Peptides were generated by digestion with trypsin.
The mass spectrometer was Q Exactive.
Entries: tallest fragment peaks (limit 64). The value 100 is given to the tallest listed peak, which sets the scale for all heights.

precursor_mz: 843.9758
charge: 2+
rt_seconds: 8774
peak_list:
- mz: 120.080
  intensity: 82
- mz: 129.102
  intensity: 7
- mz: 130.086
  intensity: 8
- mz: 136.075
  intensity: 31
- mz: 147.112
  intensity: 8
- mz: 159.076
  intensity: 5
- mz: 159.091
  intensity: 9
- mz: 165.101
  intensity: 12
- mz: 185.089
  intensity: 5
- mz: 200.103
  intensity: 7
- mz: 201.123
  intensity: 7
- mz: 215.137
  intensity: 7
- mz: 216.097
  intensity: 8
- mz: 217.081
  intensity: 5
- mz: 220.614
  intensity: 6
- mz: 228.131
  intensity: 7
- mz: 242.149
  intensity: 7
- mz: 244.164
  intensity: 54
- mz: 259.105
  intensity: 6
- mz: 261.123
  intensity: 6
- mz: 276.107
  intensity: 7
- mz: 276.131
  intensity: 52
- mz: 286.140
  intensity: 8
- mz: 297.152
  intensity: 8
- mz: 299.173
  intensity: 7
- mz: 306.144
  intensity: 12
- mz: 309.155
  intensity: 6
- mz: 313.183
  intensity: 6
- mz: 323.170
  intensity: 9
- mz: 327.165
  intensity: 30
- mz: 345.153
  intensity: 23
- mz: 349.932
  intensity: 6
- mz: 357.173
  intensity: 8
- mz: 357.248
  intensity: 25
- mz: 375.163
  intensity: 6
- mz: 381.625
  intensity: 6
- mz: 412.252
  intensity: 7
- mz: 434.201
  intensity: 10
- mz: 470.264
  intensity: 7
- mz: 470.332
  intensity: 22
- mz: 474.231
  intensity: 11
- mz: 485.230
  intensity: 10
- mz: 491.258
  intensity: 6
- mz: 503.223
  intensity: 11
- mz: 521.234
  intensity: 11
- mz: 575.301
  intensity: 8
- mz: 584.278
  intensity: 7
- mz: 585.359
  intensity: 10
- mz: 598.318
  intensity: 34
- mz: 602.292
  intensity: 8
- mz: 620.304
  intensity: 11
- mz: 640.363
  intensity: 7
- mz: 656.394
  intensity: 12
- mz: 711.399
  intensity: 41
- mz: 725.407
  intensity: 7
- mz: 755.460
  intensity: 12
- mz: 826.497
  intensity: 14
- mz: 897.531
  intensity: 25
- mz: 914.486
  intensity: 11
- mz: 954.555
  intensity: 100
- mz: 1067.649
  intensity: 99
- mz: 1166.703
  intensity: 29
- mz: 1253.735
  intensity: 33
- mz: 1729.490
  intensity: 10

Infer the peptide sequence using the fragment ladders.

A neutral mass of 1685.937 Da follows from the precursor at m/z 843.9758 with charge 2+.

Start at 19.018 (water plus a proton) and follow the y series from the C-terminus:
y1 147.112: +128.094 = K
y2 244.164: +97.052 = P
y3 357.248: +113.084 = L/I
y4 470.332: +113.084 = L/I
y5 585.359: +115.027 = D
y6 656.394: +71.035 = A
y7 755.460: +99.066 = V
y8 826.497: +71.037 = A
y9 897.531: +71.034 = A
y10 954.555: +57.024 = G
y11 1067.649: +113.094 = L/I
y12 1166.703: +99.054 = V
y13 1253.735: +87.032 = S
MH+ exceeds the last y ion by 433.21, corresponding to a gap, left open

b series from the N-terminal end, starting value H+ (1.007):
b2 159.076: +158.069 = a mass that would fit A + S, or G + T
b3 306.144: +147.068 = F
b4 434.201: +128.057 = Q
b5 521.234: +87.033 = S
b6 620.304: +99.070 = V

Sequence with mass gaps: {158.069}FQSVLGAAVADLLPK. L stands for leucine or isoleucine, which have the same mass.

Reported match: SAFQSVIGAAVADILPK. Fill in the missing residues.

- SA: calculated 158.069, observed 158.069
Its calculated mass is 1685.935 Da, and the precursor gives 1685.937.

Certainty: 99%
What each peak is: y1 = 147.112, y2 = 244.164, y3 = 357.248, y4 = 470.332, y5 = 585.359, y6 = 656.394, y7 = 755.460, y8 = 826.497, y9 = 897.531, y10 = 954.555, y11 = 1067.649, y12 = 1166.703, y13 = 1253.735, b2 = 159.076, b3 = 306.144, b4 = 434.201, b5 = 521.234, b6 = 620.304, y1-H2O = 129.102, y1-NH3 = 130.086, b5-H2O = 503.223, b6-H2O = 602.292, int(GAA) = 200.103, int(QS) = 216.097, int(IGA) = 242.149, int(FQ) = 276.131, int(VAD) = 286.140, int(IGAA) = 313.183, int(AVAD) = 357.173, immonium F = 120.080